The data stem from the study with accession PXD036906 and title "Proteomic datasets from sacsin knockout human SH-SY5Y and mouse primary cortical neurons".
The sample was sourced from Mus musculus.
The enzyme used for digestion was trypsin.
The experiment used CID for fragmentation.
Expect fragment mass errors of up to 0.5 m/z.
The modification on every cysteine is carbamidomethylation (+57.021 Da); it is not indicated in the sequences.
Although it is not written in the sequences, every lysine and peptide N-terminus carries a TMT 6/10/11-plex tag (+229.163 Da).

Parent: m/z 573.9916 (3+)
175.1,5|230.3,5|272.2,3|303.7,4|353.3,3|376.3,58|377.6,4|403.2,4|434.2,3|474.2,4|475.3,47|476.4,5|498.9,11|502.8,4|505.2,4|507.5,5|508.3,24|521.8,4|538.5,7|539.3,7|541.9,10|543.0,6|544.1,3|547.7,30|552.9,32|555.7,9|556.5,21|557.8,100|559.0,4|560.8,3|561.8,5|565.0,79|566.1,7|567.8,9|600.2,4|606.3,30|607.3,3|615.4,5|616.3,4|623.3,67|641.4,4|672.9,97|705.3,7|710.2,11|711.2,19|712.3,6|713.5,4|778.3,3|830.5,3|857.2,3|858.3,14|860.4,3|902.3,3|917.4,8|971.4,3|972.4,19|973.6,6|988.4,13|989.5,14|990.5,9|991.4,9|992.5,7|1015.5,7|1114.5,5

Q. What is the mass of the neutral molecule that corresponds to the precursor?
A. 1718.953 Da, from (m/z − 1.00728) × 3.

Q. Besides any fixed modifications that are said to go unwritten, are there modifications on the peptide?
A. No, there is none to report.

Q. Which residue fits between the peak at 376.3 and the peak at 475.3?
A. The observed gap, 99.0, agrees with the residue mass of valine (V), 99.1.

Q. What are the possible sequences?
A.
1. VEEEGEIVMVK (confidence 99%)

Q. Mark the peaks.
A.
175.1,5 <?>|230.3,5 <?>|272.2,3 <?>|303.7,4 <y3++>|353.3,3 <?>|376.3,58 <y1+>|377.6,4 <?>|403.2,4 <?>|434.2,3 <?>|474.2,4 <?>|475.3,47 <y2+>|476.4,5 <y2+ M+1>|498.9,11 <?>|502.8,4 <y7++>|505.2,4 <?>|507.5,5 <?>|508.3,24 <b7++>|521.8,4 <?>|538.5,7 <?>|539.3,7 <?>|541.9,10 <?>|543.0,6 <?>|544.1,3 <?>|547.7,30 <?>|552.9,32 <?>|555.7,9 <?>|556.5,21 <?>|557.8,100 <b8++>|559.0,4 <?>|560.8,3 <?>|561.8,5 <?>|565.0,79 <?>|566.1,7 <?>|567.8,9 <?>|600.2,4 <?>|606.3,30 <y3+>|607.3,3 <y3+ M+1>|615.4,5 <?>|616.3,4 <?>|623.3,67 <b9++>|641.4,4 <?>|672.9,97 <b10++>|705.3,7 <y4+>|710.2,11 <?>|711.2,19 <?>|712.3,6 <?>|713.5,4 <?>|778.3,3 <?>|830.5,3 <?>|857.2,3 <?>|858.3,14 <?>|860.4,3 <?>|902.3,3 <?>|917.4,8 <?>|971.4,3 <?>|972.4,19 <?>|973.6,6 <?>|988.4,13 <?>|989.5,14 <?>|990.5,9 <?>|991.4,9 <?>|992.5,7 <?>|1015.5,7 <b7+>|1114.5,5 <b8+>

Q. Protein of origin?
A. Rap guanine nucleotide exchange factor 2 (Rapgef2, Q8CHG7), residues 245 to 255.

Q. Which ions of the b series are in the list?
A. b7, b8, b9 and b10.